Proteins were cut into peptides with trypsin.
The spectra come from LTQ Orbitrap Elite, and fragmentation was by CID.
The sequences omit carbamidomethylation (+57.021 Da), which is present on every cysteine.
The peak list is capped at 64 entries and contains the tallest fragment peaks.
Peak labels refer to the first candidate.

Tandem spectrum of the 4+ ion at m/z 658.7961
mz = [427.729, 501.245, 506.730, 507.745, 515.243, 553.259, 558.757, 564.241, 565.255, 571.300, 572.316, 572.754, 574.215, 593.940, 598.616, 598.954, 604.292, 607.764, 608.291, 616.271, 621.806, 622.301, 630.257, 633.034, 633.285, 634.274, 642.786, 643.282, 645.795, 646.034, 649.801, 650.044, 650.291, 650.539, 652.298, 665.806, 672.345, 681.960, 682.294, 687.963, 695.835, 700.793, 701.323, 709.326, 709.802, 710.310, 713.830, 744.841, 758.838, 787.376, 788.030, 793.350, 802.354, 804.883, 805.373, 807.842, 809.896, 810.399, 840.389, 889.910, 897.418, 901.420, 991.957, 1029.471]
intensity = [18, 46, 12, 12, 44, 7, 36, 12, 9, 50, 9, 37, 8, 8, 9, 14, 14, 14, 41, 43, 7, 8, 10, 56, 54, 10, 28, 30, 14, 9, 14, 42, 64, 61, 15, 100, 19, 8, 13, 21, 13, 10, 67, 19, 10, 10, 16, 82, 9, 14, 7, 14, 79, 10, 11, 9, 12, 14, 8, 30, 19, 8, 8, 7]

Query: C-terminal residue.
Arginine, written R.

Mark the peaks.
501.245 -> y8^2 | 506.730 -> b8-17^2 | 515.243 -> b8^2 | 558.757 -> y9^2 | 564.241 -> b9-17^2 | 571.300 -> b4 | 572.754 -> b9^2 | 607.764 -> b10-17^2 | 608.291 -> y10^2 | 616.271 -> b10^2 | 642.786 -> b11-18^2 | 643.282 -> b11-17^2 | 665.806 -> y11^2 | 672.345 -> b5 | 687.963 -> y18^3 | 700.793 -> b12-17^2 | 701.323 -> y12^2 | 744.841 -> y13^2 | 758.838 -> b13^2 | 787.376 -> b6 | 793.350 -> y14-18^2 | 802.354 -> y14^2 | 807.842 -> b14-17^2 | 901.420 -> b7 | 1029.471 -> b8

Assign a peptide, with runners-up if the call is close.
#1 DRWITDNQDSADVDPQEHSFTR, very strong